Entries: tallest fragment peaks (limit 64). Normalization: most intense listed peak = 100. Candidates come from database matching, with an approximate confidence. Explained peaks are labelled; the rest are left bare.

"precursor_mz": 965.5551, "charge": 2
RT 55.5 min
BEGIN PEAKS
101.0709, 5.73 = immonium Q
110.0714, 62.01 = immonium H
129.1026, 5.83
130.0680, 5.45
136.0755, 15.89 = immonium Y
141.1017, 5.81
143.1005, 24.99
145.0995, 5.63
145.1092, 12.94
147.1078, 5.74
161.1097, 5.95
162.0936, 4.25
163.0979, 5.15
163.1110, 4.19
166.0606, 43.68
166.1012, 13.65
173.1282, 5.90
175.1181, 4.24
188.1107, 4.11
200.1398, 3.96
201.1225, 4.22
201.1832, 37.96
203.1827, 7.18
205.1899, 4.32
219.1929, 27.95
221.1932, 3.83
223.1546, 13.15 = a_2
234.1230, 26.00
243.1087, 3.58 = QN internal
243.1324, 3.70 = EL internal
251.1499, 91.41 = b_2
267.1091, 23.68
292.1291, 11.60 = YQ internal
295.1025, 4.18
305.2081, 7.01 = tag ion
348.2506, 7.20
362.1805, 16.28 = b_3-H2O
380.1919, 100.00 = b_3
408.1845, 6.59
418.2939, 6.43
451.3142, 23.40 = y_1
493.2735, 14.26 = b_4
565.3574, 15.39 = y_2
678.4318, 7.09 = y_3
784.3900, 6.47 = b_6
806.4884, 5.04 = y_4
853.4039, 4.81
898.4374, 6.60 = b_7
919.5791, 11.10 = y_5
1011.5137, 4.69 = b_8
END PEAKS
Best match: IHELYQNILQLNK(+304.21) (0.99)
Mods: an iTRAQ 8-plex tag on K13
Monoisotopic mass: 1929.0991 Da
Mass error: -1.8 ppm
Explained intensity: 57%
Cleavages seen: 10 of 12
Source protein: Accessory gland protein Acp36DE (Acp36DE, Q9V3R1)
Residues: 585-597
Protein's organism: Drosophila melanogaster
Order taken from the database: I1-H2, Y5-Q6

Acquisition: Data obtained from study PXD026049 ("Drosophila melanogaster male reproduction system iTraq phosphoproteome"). Taxon: Drosophila melanogaster. Experimental condition: material: male reproductive system (testis, accessory gland, ejaculatory duct, ejaculatory bulb); extract: TiO2 phosphopeptide enrichment; mixed conditions: Wolbachia wMel-infected and uninfected males, 3 replicates each. The digest was prepared with trypsin. Mass spectrometer Q Exactive HF, fragmentation HCD.